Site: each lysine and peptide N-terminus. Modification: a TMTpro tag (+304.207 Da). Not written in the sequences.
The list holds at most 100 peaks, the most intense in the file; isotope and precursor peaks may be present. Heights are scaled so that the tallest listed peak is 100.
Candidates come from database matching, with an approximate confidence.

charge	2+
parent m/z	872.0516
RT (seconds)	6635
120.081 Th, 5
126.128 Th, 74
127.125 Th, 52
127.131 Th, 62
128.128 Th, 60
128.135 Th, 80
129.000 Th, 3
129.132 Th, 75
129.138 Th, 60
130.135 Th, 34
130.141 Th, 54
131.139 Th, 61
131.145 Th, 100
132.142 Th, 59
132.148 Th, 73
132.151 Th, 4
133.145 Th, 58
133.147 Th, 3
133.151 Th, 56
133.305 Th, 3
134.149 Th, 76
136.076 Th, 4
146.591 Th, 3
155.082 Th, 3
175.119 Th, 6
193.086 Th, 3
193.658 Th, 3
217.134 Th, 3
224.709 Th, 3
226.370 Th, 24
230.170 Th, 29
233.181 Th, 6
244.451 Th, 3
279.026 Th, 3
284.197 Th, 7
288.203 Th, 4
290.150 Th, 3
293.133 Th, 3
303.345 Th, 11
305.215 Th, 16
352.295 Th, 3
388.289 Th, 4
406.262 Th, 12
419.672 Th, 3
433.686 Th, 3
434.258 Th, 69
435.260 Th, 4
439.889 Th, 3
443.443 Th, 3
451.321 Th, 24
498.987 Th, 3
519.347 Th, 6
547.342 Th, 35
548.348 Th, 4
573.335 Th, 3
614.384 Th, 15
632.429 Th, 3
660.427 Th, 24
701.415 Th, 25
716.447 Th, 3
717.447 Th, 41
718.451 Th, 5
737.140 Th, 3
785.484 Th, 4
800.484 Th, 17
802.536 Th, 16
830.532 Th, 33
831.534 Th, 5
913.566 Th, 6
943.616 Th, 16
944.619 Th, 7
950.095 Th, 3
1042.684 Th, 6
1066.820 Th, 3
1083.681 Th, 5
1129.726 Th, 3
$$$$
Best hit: EILGIIVSYK, probability 0.80 / ELLGILVSYK, probability 0.20
Fragment matches, taking the likeliest candidate:
ion	m/z
reporter	126.128
reporter	127.125
reporter	127.131
reporter	128.128
reporter	128.135
reporter	129.132
reporter	129.138
reporter	130.135
reporter	130.141
reporter	131.139
reporter	131.145
reporter	132.142
reporter	132.148
reporter	132.151
reporter	133.145
reporter	133.147
reporter	133.151
reporter	134.149
imm(Y)	136.076
ILG internal	284.197
tag ion	305.215
a1+	406.262
b1+	434.258
b1+ M+1	435.260
y1+	451.321
a2+	519.347
b2+	547.342
b2+ M+1	548.348
y2+	614.384
a3+	632.429
b3+	660.427
y3+	701.415
b4+	717.447
b4+ M+1	718.451
y4+	800.484
a5+	802.536
b5+	830.532
b5+ M+1	831.534
y5+	913.566
b6+	943.616
b6+ M+1	944.619
b7+	1042.684
y7+	1083.681
b8+	1129.726

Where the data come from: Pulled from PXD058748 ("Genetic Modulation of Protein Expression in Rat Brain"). Source species: Rattus norvegicus. Recorded for this sample: material: whole brain. Digestion enzyme: trypsin. Note that the data were acquired on Orbitrap Fusion with HCD fragmentation.